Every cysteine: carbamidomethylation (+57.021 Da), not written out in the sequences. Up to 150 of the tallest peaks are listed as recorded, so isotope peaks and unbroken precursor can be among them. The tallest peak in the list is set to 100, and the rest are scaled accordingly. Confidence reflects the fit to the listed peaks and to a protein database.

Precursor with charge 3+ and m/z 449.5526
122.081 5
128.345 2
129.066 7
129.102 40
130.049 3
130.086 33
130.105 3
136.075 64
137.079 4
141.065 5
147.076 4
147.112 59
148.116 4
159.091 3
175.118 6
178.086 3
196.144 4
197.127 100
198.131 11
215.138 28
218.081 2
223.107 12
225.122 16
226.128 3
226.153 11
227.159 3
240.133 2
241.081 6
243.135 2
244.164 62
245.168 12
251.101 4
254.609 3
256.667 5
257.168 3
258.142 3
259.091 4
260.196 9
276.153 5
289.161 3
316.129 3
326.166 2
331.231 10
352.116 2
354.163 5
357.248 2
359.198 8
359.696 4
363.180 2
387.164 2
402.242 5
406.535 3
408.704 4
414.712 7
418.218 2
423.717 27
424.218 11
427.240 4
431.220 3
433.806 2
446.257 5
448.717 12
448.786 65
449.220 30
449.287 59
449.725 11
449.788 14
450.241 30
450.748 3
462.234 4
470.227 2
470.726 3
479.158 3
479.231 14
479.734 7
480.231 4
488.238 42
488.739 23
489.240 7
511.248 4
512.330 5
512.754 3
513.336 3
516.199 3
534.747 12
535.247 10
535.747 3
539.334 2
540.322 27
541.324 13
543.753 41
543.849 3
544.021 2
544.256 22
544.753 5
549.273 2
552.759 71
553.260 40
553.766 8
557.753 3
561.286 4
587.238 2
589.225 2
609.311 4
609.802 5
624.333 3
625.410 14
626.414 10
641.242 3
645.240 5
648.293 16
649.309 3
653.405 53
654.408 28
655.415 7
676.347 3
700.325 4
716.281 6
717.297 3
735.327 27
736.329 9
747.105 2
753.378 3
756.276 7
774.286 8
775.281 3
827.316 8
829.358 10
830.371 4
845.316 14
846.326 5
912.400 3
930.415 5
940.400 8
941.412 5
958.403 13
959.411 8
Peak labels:
y1-H2O: 129.102
y1-NH3: 130.086
y1-H2O 13C: 130.105
y1: 147.112
y1 13C: 148.116
a2: 215.138
b2-H2O: 225.122
b2-H2O 13C: 226.128
b2: 243.135
y2: 260.196
y3: 331.231
b3-H2O: 354.163
y6^2: 359.198
y6^2 13C: 359.696
y10^3: 406.535
y7-H2O^2: 414.712
y7^2: 423.717
y7^2 13C: 424.218
y4: 446.257
y8-H2O^2: 479.231
y8-H2O^2 13C: 479.734
y8^2: 488.238
y8^2 13C: 488.739
y8^2 13C2: 489.240
ERDD internal: 516.199
y9-H2O^2: 543.753
y9-H2O^2 13C: 544.256
y9-H2O^2 13C2: 544.753
y9^2: 552.759
y9^2 13C: 553.260
y9^2 13C2: 553.766
y5: 561.286
Plausible peptides:
1. ELEEERDDALK, probability 99%
PTMs: none; Molecular formula: C55H91N15O24; Monoisotopic mass: 1345.6361 Da; Matched intensity: 35%; Bonds covered: 10 of 10; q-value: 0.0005; Species: Caenorhabditis elegans; Measured neutral mass: 1345.636 Da; Residues whose order the peaks leave open: none

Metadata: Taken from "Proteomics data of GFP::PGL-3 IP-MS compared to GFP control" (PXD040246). The sample under study is from Caenorhabditis elegans. Sample details: material: embryos; treatment: heat stress (26 °C); extract: GFP-Trap immunoprecipitation. Protease used: trypsin. Recorded with HCD fragmentation (instrument: Orbitrap Exploris 480).